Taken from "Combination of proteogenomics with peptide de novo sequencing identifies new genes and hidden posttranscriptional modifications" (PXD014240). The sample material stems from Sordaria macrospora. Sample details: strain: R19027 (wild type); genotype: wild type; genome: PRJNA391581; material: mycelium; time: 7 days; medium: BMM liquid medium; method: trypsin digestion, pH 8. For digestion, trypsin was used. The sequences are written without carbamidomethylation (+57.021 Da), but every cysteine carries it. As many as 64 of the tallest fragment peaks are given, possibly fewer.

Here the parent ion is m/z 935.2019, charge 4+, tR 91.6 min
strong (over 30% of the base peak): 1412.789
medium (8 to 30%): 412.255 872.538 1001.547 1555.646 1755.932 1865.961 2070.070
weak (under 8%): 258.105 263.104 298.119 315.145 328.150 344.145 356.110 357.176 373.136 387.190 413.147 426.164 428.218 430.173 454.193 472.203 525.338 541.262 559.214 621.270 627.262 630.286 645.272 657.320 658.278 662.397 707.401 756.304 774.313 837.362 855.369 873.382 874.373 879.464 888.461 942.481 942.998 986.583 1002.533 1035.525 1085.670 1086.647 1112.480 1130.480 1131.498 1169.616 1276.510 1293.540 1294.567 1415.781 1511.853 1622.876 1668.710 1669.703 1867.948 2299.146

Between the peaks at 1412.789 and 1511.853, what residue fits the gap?
The residue mass of valine (V) is 99.068, which matches the gap of 99.064.

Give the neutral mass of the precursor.
The m/z less the proton mass (1.00728), all multiplied by 4, is 3736.778 Da.

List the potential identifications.
  EKEEEEVEQYFDIWQDEVPTEVNPLHIPAPK (99%)

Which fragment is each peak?
  412.255 y4
  525.338 y5
  662.397 y6
  872.538 y8
  986.583 y9
  1412.789 y13
  1511.853 y14
  1755.932 y16
  942.481 y17++
  2070.070 y18
  1035.525 y18++
  387.190 b3
  645.272 b5
  774.313 b6
  873.382 b7
  1130.480 b9
  1293.540 b10
  1555.646 b12
  1668.710 b13
  1622.876 y15-H2O
  1865.961 y17-H2O
  627.262 b5-H2O
  756.304 b6-H2O
  855.369 b7-H2O
  1112.480 b9-H2O
  1276.510 b10-NH3
  263.104 int. FD
  315.145 int. WQ
  328.150 int. PTE
  344.145 int. DEV
  357.176 int. VEQ
  373.136 int. QDE
  426.164 int. YFD
  430.173 int. WQD
  472.203 int. QDEV
  541.262 int. PTEVN
  559.214 int. WQDE
  1669.703 b13 isotope